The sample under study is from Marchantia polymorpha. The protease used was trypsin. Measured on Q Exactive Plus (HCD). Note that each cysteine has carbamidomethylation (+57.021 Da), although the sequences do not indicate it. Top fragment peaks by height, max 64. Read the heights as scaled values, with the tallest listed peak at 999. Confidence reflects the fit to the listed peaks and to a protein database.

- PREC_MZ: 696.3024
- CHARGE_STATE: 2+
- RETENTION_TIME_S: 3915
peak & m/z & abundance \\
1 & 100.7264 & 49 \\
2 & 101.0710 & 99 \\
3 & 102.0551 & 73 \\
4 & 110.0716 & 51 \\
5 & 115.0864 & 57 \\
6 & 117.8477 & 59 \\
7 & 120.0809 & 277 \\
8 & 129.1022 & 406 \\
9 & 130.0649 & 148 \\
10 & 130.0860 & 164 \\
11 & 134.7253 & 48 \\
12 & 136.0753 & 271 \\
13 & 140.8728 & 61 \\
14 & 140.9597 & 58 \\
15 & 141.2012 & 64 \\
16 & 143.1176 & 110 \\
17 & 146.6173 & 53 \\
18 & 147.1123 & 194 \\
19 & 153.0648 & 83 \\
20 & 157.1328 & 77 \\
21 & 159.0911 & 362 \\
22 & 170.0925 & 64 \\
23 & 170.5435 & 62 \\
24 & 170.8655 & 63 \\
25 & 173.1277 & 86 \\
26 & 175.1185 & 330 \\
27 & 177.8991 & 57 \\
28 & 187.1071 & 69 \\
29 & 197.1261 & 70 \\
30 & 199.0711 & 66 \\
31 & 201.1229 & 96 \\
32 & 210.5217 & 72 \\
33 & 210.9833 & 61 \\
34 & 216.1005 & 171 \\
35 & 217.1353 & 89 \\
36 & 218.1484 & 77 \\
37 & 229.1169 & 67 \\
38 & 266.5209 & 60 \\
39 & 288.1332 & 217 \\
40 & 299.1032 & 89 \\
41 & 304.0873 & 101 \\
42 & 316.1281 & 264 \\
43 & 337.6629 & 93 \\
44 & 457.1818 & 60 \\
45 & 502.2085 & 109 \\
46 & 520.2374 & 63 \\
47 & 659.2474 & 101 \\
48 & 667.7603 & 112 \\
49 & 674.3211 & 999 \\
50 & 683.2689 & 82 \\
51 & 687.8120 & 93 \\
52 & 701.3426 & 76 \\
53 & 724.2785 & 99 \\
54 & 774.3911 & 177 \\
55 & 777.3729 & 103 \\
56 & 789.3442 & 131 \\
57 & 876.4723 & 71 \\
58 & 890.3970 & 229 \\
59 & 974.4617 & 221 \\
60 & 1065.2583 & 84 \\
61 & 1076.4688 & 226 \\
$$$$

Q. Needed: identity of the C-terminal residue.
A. Arginine, i.e. R.

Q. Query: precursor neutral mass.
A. The expression (m/z − 1.00728) × 2 evaluates to 1390.590 Da.

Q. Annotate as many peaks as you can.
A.
674.3211	y8
159.0911	immonium W
175.1185	y1
316.1281	b2
890.3970	y10
1076.4688	y11
288.1332	a2
789.3442	y9
502.2085	b3
337.6629	y8++
102.0551	immonium E
520.2374	y6

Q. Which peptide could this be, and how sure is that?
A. WEWTDPGGGSSGR - 99%